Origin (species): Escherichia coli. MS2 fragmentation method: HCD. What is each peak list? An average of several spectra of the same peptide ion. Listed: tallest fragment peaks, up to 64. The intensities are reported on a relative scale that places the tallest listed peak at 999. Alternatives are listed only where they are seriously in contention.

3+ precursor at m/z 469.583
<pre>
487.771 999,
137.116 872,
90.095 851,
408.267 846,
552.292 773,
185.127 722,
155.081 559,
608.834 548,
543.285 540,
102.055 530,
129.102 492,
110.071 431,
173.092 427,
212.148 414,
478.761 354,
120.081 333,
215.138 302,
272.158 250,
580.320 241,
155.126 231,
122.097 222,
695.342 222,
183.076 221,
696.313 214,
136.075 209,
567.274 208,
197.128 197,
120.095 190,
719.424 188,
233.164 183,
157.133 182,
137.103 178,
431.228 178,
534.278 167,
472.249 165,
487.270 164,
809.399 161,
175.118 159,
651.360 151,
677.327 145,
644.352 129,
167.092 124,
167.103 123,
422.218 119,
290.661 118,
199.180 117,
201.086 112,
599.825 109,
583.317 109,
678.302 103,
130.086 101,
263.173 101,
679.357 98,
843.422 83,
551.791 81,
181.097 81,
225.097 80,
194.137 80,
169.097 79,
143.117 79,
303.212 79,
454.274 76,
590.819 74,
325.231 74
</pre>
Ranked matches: {"EALELR[Label:13C(6)15N(4)]DGDK[Label:13C(6)15N(2)]SR": 0.60, "anything else": 0.40}
Annotated peaks:
* 175.12 = y1 +R
* 201.09 = b2 +EA
* 552.29 = y5-H2O
* 183.08 = b2-H2O
* 102.06 = a1
* 173.09 = a2